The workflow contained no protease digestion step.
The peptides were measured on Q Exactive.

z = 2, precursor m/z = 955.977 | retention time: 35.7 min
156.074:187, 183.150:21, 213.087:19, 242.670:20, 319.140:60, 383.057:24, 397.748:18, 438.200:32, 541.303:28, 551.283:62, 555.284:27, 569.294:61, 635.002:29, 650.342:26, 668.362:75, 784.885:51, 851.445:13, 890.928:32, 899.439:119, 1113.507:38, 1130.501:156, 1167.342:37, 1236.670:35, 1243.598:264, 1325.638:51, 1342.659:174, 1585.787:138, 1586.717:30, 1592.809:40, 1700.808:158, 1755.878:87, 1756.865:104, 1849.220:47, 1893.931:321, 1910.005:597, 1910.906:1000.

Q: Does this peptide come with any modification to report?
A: Nope.

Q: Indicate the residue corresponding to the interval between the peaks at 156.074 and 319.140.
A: gap=163.066; residue=tyrosine (Y); residue mass=163.063

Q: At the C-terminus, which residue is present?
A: Histidine, written H.

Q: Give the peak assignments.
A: 1243.598 y10; 156.074 y1; 1342.659 y11; 1700.808 y15; 1130.501 y9; 1585.787 y14; 899.439 y16++; 1755.878 b16; 668.362 b7; 551.283 b6-H2O; 569.294 b6; 319.140 y2; 784.885 y14-NH3++; 1325.638 y11-NH3; 1592.809 b15; 1236.670 b12; 890.928 y16-NH3++; 650.342 b7-H2O; 183.150 a2; 213.087 internal-PD

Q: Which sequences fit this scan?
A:
- LPDGSVVINARNQNNYH, probability 0.99

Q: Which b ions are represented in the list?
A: b6, b7, b12, b15 and b16.

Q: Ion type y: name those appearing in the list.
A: y1, y2, y9, y10, y11, y14, y15 and y16.